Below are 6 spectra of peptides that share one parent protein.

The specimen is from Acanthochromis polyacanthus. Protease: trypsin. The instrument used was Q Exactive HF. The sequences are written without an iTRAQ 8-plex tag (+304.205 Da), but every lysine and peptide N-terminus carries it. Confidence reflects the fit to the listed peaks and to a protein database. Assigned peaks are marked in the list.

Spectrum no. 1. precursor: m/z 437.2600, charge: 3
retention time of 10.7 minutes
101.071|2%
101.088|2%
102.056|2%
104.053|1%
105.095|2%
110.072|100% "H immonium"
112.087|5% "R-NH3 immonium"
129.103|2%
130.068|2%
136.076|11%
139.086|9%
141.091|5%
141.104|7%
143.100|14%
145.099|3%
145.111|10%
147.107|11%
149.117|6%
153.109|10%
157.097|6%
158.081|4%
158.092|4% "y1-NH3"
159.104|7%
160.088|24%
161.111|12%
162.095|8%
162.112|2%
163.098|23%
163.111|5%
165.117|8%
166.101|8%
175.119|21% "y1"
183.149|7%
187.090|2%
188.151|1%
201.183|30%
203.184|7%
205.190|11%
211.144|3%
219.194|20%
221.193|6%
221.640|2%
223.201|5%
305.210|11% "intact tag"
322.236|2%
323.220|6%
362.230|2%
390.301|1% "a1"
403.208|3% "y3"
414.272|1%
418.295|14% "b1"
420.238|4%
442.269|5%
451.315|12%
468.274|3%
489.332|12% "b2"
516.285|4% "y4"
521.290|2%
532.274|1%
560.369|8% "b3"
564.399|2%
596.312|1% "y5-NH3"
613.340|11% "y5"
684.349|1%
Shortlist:
- LAAHPLNNR (confident)

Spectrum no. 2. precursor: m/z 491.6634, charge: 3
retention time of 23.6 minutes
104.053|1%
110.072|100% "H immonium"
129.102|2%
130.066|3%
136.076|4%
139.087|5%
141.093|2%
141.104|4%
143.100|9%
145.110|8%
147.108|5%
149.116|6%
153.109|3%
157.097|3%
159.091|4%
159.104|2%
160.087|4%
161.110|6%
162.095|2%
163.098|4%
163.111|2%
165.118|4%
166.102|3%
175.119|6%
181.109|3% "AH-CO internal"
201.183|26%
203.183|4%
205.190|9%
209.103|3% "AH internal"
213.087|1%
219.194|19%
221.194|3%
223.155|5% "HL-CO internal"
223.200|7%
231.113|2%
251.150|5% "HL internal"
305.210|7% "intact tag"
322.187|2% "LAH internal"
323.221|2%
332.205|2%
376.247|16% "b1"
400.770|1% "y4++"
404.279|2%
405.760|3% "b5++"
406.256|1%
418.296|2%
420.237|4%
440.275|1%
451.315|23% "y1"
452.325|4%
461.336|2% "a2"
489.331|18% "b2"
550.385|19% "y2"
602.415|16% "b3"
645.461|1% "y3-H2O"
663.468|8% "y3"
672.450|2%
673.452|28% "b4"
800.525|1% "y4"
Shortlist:
- AILAHLVK (confident)

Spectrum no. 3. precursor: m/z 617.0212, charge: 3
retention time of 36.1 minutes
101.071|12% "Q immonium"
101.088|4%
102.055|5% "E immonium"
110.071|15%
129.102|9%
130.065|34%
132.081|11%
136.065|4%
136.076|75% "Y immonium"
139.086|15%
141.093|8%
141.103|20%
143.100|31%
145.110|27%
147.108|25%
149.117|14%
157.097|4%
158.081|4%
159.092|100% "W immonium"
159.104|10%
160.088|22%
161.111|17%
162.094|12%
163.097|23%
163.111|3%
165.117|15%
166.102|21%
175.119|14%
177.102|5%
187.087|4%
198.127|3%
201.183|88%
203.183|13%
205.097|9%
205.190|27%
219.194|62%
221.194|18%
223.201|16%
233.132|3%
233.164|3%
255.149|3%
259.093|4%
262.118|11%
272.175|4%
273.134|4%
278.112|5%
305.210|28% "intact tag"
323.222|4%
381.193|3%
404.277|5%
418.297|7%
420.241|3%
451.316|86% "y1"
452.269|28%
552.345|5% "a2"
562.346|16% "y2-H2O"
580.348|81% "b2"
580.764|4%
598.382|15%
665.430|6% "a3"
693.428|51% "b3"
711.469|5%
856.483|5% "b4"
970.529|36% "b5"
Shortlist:
- FQLYNWLEK (fairly confident)

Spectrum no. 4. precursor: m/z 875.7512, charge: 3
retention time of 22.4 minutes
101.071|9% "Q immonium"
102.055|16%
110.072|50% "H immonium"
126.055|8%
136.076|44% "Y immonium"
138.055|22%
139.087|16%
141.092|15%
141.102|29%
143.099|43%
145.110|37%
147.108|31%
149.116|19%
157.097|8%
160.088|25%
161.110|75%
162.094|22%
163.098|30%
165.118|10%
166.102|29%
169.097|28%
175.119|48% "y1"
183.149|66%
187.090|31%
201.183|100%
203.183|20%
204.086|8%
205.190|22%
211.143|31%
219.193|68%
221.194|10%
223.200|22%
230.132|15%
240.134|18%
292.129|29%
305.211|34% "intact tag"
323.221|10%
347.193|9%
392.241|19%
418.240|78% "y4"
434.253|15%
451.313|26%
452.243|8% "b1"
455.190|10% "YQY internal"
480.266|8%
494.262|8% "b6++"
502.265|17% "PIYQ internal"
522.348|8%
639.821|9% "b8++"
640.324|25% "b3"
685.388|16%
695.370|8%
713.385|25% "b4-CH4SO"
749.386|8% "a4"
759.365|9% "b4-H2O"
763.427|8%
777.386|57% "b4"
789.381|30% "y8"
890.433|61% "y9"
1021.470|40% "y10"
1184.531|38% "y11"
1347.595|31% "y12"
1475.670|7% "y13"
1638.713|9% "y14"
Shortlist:
- M[+15.9949]TSHPIYQYYMTGAQDGSVR (confident)

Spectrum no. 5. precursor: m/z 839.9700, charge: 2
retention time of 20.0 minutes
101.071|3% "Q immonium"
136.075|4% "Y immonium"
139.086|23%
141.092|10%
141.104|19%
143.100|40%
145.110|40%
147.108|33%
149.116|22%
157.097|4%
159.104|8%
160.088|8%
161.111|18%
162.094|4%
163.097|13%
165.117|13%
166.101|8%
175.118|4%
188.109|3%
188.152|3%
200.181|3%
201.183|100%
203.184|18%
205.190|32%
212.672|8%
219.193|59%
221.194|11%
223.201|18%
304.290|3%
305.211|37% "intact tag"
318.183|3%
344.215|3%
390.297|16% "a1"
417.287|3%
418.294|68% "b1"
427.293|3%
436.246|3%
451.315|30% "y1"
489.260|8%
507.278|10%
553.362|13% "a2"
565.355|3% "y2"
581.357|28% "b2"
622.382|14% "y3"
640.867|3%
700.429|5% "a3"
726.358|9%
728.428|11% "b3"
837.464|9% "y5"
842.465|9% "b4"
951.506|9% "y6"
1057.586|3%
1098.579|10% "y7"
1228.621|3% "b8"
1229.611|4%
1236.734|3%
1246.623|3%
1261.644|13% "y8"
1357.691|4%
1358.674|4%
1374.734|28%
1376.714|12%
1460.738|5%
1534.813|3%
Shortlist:
- LYFNSQGNK (confident)

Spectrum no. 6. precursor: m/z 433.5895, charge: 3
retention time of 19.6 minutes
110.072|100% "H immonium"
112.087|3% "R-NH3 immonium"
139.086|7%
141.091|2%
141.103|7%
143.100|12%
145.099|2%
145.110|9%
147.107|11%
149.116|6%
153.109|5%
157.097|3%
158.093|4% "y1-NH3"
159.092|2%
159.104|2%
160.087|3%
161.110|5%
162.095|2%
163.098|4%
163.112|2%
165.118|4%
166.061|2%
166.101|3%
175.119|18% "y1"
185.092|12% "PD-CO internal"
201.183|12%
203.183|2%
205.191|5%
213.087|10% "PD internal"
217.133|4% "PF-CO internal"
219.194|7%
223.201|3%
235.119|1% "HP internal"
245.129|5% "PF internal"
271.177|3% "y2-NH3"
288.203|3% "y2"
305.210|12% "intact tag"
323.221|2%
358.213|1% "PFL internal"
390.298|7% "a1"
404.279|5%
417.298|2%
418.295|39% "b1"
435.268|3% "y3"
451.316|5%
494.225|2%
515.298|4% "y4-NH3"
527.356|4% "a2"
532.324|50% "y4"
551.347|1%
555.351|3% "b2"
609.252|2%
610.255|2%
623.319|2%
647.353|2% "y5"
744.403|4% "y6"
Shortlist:
- LHPDPFLR (confident)

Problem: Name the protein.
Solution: Dmx-like 2 (A0A3Q1G2Q7).